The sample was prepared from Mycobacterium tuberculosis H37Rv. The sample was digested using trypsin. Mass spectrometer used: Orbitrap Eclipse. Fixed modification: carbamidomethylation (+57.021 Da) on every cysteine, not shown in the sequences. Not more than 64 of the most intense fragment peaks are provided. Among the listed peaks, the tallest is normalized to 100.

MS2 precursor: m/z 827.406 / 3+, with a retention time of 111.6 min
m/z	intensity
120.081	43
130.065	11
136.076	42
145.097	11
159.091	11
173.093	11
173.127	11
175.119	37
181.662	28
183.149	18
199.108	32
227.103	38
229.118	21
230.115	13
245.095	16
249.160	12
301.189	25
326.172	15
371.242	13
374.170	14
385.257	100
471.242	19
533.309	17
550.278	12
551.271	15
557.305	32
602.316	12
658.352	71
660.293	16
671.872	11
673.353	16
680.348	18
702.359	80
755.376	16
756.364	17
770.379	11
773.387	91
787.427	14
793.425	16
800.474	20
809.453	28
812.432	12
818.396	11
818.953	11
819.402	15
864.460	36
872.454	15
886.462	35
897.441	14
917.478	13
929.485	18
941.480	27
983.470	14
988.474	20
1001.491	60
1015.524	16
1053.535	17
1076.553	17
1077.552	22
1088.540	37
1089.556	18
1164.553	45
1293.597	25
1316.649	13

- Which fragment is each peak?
  - y(1), 175.119
- y(3), 385.257
- y(5), 557.305
- y(6), 658.352
- y(7), 773.387
- y(8), 886.462
- y(9), 1001.491
- y(10), 1164.553
- y(11), 1293.597
- y(13) 2+, 770.379
- b(2), 173.093
- b(3), 230.115
- b(7), 660.293
- b(10), 941.480
- b(11), 1088.540
- b(13), 1316.649
- y(7)-H2O, 755.376
- y(7)-NH3, 756.364
- y(9)-H2O, 983.470
- a(2), 145.097
- internal VE, 229.118
- internal PM(ox), 245.095
- internal DPL, 326.172
- immonium F, 120.081
- immonium Y, 136.076

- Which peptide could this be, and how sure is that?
  TAGVSPM(ox)PLAFVEYDLDTGDPLR, probability 99%

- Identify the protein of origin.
  Medium/long-chain-fatty-acid--CoA ligase FadD6 (fadD6, O05307), residues 364 to 386.